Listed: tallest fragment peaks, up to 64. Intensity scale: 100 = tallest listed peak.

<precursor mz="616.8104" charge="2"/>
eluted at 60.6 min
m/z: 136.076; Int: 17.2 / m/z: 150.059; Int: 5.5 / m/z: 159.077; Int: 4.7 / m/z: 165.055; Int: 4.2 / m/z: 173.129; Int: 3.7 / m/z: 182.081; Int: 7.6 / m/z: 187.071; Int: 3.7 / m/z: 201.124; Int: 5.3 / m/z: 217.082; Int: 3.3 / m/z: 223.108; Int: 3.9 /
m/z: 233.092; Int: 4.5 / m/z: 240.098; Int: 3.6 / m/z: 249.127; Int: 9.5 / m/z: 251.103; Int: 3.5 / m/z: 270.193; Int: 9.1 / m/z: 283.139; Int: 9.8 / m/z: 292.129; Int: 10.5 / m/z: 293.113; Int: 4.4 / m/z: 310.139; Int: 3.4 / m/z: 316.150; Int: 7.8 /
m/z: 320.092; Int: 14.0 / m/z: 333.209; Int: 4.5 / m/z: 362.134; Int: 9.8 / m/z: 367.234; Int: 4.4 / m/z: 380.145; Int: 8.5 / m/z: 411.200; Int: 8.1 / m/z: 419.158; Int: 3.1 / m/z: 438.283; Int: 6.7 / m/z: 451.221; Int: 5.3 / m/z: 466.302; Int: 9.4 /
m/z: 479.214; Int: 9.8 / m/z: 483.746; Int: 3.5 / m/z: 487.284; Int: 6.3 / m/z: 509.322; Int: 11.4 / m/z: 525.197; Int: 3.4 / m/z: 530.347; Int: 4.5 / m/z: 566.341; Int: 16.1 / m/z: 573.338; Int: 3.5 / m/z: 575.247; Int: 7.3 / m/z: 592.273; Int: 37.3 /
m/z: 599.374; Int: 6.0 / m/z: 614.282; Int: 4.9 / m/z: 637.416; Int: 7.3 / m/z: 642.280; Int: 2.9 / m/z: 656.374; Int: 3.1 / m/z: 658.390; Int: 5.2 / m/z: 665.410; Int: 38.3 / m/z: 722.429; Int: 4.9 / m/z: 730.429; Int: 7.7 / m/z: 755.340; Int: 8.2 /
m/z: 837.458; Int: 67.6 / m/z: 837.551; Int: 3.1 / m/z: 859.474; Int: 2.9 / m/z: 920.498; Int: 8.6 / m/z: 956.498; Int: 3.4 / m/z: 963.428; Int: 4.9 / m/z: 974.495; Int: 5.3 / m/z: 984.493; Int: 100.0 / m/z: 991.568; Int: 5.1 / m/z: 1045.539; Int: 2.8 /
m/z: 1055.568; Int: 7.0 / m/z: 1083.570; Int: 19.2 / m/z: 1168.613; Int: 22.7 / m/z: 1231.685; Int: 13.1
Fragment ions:
150.059 y1
249.127 y2
270.193 b2
320.092 GDM(+15.99) internal
333.209 b7++
419.158 VGDM(+15.99) internal
438.283 b4
483.746 b10-H2O++
509.322 b5
566.341 b6
637.416 a7
665.410 b7
722.429 b8
837.458 b9
920.498 b10-CH4SO
956.498 a10
963.428 y10
984.493 b10
1055.568 a11
1083.570 b11
What it could be: {"RLPAAGVGDM(+15.99)VM": "very high"}
Theoretical neutral mass: 1231.6053 Da
Mass error: +0.8 ppm
Explained intensity: 53%
Bonds covered: 9 of 11
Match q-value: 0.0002
Source protein: Large ribosomal subunit protein uL14 (RPL23, P62829)
Protein positions: 51-62
Taxon: Homo sapiens
Order not fixed by the main ion series: R1-L2, P3-A4

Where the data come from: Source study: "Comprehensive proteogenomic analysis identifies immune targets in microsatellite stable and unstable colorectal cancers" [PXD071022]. Organism of origin: Homo sapiens. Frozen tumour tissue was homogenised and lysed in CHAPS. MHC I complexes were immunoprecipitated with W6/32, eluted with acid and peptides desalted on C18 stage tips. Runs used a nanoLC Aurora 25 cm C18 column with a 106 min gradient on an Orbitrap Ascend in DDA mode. The sample: material: primary tumor tissue (colon); clinical group: colorectal adenocarcinoma; extract: HLA class I peptides (W6/32 immunoprecipitation). Measurement was carried out with no protease digestion. MS used: Orbitrap Ascend.